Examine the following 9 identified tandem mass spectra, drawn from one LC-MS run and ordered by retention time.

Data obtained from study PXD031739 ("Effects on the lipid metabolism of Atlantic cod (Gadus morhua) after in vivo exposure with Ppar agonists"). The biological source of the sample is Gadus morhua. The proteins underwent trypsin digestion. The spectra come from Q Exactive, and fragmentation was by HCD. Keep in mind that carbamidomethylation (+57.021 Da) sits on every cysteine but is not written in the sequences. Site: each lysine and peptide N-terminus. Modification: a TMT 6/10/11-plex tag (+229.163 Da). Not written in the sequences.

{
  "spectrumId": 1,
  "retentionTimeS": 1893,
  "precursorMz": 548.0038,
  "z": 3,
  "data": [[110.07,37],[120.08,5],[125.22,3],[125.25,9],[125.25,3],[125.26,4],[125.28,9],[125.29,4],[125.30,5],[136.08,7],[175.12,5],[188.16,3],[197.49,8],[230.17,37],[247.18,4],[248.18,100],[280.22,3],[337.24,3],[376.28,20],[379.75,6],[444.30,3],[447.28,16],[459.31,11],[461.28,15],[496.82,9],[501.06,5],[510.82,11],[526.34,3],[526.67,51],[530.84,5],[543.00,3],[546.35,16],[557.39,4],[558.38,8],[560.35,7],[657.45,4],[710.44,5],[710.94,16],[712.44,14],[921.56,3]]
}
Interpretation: KNGYVVM[Oxidation]K
Assignment confidence: 90%
Could also be: none
PTMs: oxidation on M7
Molecular formula: C66[13C]12H131N14[15N]3O18S
Explained intensity: 37%
Protein: Large ribosomal subunit protein eL22 (rpl22l1, A0A8C5AYV6)
Protein positions: 27-34
Species: Gadus morhua
Ions assigned:
| m/z | ion |
|---|---|
| 136.08 | immonium Y |
| 230.17 | tag ion |
| 376.28 | y1 |
| 379.75 | b3++ |
| 459.31 | y2-CH4SO |
| 461.28 | b4++ |
| 510.82 | b5++ |
| 526.67 | precursor-CH4SO+++ |
| 558.38 | y3-CH4SO |
| 560.35 | b6++ |
| 657.45 | y4-CH4SO |
| 921.56 | b4 |

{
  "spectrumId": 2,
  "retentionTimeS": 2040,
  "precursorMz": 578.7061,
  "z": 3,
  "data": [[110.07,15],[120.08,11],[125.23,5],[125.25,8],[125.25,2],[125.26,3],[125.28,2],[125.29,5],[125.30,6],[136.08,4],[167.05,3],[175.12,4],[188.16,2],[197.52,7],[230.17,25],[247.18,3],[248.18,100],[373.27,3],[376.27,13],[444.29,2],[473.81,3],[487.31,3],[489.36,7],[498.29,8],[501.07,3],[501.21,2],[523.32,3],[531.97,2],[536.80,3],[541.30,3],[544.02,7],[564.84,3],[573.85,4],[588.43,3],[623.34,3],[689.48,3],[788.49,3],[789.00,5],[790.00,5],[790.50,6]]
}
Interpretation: KSVNSATVIK
Assignment confidence: 90%
Could also be: none
PTMs: only the fixed ones
Molecular formula: C69[13C]12H143N16[15N]3O21
Explained intensity: 21%
Ions assigned:
| m/z | ion |
|---|---|
| 230.17 | tag ion |
| 376.27 | y1 |
| 444.29 | b4++ |
| 489.36 | y2 |
| 523.32 | b6++ |
| 564.84 | b7-H2O++ |
| 573.85 | b7++ |
| 588.43 | y3 |
| 689.48 | y4 |

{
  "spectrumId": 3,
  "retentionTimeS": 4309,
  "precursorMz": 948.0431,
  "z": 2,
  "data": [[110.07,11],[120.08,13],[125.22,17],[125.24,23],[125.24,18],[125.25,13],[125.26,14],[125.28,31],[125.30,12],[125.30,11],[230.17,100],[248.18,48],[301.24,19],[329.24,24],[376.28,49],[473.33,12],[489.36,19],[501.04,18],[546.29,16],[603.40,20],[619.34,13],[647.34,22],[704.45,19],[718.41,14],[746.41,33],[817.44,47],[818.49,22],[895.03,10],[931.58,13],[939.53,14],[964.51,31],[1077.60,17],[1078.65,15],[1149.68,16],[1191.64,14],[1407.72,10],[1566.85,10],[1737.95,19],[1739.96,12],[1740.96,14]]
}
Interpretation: VGCTVAFLNTNIK
Assignment confidence: 99%
Could also be: none
PTMs: only the fixed ones
Molecular formula: C79[13C]8H145N19[15N]2O23S
Explained intensity: 66%
Protein: long-chain-fatty-acid--CoA ligase (SLC27A6, A0A8C5D0W8)
Protein positions: 130-142
Species: Gadus morhua
Ions assigned:
| m/z | ion |
|---|---|
| 120.08 | immonium F |
| 230.17 | tag ion |
| 301.24 | a1 |
| 329.24 | b1 |
| 376.28 | y1 |
| 489.36 | y2 |
| 546.29 | b3 |
| 603.40 | y3 |
| 619.34 | a4 |
| 647.34 | b4 |
| 704.45 | y4 |
| 718.41 | a5 |
| 746.41 | b5 |
| 817.44 | b6 |
| 818.49 | y5 |
| 931.58 | y6 |
| 939.53 | precursor-NH3++ |
| 964.51 | b7 |
| 1077.60 | b8 |
| 1078.65 | y7 |
| 1149.68 | y8 |
| 1191.64 | b9 |
| 1566.85 | y12 |

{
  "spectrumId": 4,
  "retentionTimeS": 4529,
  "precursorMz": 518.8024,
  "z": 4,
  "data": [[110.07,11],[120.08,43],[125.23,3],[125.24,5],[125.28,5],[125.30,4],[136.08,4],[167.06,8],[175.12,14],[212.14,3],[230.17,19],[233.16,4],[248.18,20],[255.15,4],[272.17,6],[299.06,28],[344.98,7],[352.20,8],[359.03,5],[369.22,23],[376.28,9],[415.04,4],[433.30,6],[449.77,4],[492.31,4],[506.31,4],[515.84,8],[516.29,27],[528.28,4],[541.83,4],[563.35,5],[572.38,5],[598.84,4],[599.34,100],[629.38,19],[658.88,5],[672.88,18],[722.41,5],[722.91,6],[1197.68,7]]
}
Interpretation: STRPGVAIADFVIFPPR
Assignment confidence: 99%
Could also be: none
PTMs: only the fixed ones
Molecular formula: C94[13C]4H155N24[15N]O24
Explained intensity: 66%
Protein: Homogentisate 1,2-dioxygenase (hgd, A0A8C5CBV2)
Protein positions: 340-356
Species: Gadus morhua
Ions assigned:
| m/z | ion |
|---|---|
| 120.08 | immonium F |
| 175.12 | y1 |
| 230.17 | tag ion |
| 255.15 | y2-NH3 |
| 272.17 | y2 |
| 352.20 | y3-NH3 |
| 369.22 | y3 |
| 449.77 | b7++ |
| 506.31 | b8++ |
| 516.29 | y4 |
| 541.83 | b9++ |
| 599.34 | b10++ |
| 629.38 | y5 |
| 672.88 | b11++ |
| 722.41 | b12++ |
| 722.91 | b12++ 13C |
| 1197.68 | b10 |

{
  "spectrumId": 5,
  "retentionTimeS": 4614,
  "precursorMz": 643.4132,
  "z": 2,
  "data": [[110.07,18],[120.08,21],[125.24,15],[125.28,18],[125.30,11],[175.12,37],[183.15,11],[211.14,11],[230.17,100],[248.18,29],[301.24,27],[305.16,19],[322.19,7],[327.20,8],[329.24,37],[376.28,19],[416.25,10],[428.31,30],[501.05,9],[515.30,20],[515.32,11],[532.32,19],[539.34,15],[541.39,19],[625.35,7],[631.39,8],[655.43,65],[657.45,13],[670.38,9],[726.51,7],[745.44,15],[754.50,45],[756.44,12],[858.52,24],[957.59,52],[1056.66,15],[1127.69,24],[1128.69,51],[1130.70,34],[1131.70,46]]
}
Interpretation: VVINVPIFR
Assignment confidence: 99%
Could also be: none
PTMs: only the fixed ones
Molecular formula: C59[13C]4H105N14[15N]O13
Explained intensity: 61%
Protein: Glutamate--cysteine ligase (GCLC, A0A8C5C218)
Protein positions: 201-209
Species: Gadus morhua
Ions assigned:
| m/z | ion |
|---|---|
| 120.08 | immonium F |
| 175.12 | y1 |
| 183.15 | internal PI-CO |
| 211.14 | internal PI |
| 230.17 | tag ion |
| 301.24 | a1 |
| 305.16 | y2-NH3 |
| 322.19 | y2 |
| 327.20 | internal VIN |
| 329.24 | b1 |
| 428.31 | b2 |
| 515.30 | y4-NH3 |
| 532.32 | y4 |
| 541.39 | b3 |
| 631.39 | y5 |
| 655.43 | b4 |
| 726.51 | a5 |
| 745.44 | y6 |
| 754.50 | b5 |
| 858.52 | y7 |
| 957.59 | y8 |

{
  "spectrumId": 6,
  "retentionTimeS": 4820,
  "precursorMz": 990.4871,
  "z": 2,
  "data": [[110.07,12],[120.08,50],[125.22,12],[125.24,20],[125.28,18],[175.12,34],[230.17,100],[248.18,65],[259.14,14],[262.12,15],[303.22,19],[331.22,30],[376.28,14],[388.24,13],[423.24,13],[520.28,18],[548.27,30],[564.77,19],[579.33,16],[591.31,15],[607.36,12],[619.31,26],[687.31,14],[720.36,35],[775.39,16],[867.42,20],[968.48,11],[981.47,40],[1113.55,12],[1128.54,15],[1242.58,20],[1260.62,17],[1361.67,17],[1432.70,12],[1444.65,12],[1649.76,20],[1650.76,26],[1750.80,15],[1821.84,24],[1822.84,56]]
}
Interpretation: TGCATFNFNMALFTR
Assignment confidence: 99%
Could also be: none
PTMs: only the fixed ones
Molecular formula: C85[13C]4H135N22[15N]O24S2
Explained intensity: 67%
Protein: Alpha-2-macroglobulin-like (LOC115560909, A0A8C5BZ34)
Protein positions: 304-318
Species: Gadus morhua
Ions assigned:
| m/z | ion |
|---|---|
| 120.08 | immonium F |
| 175.12 | y1 |
| 230.17 | tag ion |
| 259.14 | y2-NH3 |
| 262.12 | internal FN |
| 303.22 | a1 |
| 331.22 | b1 |
| 388.24 | b2 |
| 423.24 | y3 |
| 520.28 | a3 |
| 548.27 | b3 |
| 591.31 | a4 |
| 607.36 | y5 |
| 619.31 | b4 |
| 720.36 | b5 |
| 867.42 | b6 |
| 981.47 | b7 |
| 1113.55 | y9 |
| 1128.54 | b8 |
| 1242.58 | b9 |
| 1260.62 | y10 |
| 1361.67 | y11 |
| 1432.70 | y12 |
| 1444.65 | b11 |
| 1649.76 | y14 |
| 1650.76 | y14 13C |

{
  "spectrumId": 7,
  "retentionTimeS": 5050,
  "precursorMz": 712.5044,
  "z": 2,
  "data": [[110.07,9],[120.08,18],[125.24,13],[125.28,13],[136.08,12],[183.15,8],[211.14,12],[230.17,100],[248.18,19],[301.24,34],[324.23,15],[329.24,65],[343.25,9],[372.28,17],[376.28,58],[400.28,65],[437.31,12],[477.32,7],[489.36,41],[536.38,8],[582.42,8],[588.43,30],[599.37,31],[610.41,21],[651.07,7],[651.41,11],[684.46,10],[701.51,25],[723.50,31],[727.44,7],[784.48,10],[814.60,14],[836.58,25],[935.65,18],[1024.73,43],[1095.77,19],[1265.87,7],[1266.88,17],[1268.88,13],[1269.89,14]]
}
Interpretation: VAPLLLVLK
Assignment confidence: 99%
Could also be: none
PTMs: only the fixed ones
Molecular formula: C64[13C]8H128N12[15N]2O14
Explained intensity: 75%
Ions assigned:
| m/z | ion |
|---|---|
| 183.15 | internal PL-CO |
| 211.14 | internal PL |
| 230.17 | tag ion |
| 301.24 | a1 |
| 324.23 | internal PLL |
| 329.24 | b1 |
| 372.28 | a2 |
| 376.28 | y1 |
| 400.28 | b2 |
| 437.31 | internal PLLL |
| 489.36 | y2 |
| 536.38 | internal PLLLV |
| 582.42 | a4 |
| 588.43 | y3 |
| 610.41 | b4 |
| 701.51 | y4 |
| 723.50 | b5 |
| 814.60 | y5 |
| 836.58 | b6 |
| 935.65 | b7 |
| 1024.73 | y7 |
| 1095.77 | y8 |

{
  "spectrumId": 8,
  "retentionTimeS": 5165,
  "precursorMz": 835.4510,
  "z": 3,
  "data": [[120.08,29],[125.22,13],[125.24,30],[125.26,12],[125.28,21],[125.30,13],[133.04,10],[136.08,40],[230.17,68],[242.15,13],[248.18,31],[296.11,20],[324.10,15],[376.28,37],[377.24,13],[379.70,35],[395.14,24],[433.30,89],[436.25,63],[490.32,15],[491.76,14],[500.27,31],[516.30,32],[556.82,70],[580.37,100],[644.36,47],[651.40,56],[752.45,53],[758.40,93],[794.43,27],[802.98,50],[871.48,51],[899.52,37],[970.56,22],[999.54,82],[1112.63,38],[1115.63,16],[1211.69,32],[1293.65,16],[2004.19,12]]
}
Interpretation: NTAQNLQLVCYAFTAFGK
Assignment confidence: 99%
Could also be: none
PTMs: only the fixed ones
Molecular formula: C108[13C]8H180N26[15N]2O31S
Explained intensity: 68%
Protein: Carnitine O-octanoyltransferase (CROT, A0A8C5C071)
Protein positions: 363-380
Species: Gadus morhua
Ions assigned:
| m/z | ion |
|---|---|
| 120.08 | immonium F |
| 133.04 | immonium C(cam) |
| 136.08 | immonium Y |
| 230.17 | tag ion |
| 242.15 | internal LQ |
| 296.11 | internal CY-CO |
| 324.10 | internal CY |
| 376.28 | y1 |
| 395.14 | internal CYA |
| 433.30 | y2 |
| 516.30 | b3 |
| 580.37 | y3 |
| 644.36 | b4 |
| 651.40 | y4 |
| 752.45 | y5 |
| 758.40 | b5 |
| 871.48 | b6 |
| 899.52 | y6 |
| 970.56 | y7 |
| 999.54 | b7 |
| 1112.63 | b8 |
| 1211.69 | b9 |
| 1293.65 | y9 |

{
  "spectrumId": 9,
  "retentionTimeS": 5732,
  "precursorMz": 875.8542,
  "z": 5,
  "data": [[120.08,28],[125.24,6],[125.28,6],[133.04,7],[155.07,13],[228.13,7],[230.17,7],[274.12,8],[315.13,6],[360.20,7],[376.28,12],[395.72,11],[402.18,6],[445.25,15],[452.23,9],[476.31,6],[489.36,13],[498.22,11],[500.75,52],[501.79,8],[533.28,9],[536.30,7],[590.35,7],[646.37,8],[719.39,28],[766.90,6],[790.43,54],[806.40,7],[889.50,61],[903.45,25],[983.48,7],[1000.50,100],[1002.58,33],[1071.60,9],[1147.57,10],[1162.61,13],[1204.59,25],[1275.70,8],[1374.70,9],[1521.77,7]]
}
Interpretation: FVNEAVLCLQEGILNSPVEGDIGAVFGLGFPPCLGGPFR
Assignment confidence: 90%
Could also be: none
PTMs: only the fixed ones
Molecular formula: C197[13C]4H309N48[15N]O56S2
Explained intensity: 83%
Protein: enoyl-CoA hydratase (hadhab, A0A8C5A7Y3)
Protein positions: 681-719
Species: Gadus morhua
Ions assigned:
| m/z | ion |
|---|---|
| 120.08 | immonium F |
| 133.04 | immonium C(cam) |
| 228.13 | internal LN |
| 230.17 | tag ion |
| 274.12 | internal LC |
| 315.13 | internal NEA |
| 402.18 | internal CLQ |
| 452.23 | y8++ |
| 476.31 | b2 |
| 498.22 | internal PVEGD |
| 500.75 | y9++ |
| 533.28 | y5 |
| 590.35 | b3 |
| 646.37 | y6 |
| 719.39 | b4 |
| 790.43 | b5 |
| 806.40 | y7 |
| 889.50 | b6 |
| 903.45 | y8 |
| 983.48 | y9-NH3 |
| 1000.50 | y9 |
| 1002.58 | b7 |
| 1147.57 | y10 |
| 1162.61 | b8 |
| 1204.59 | y11 |
| 1275.70 | b9 |
| 1374.70 | y13 |
| 1521.77 | y14 |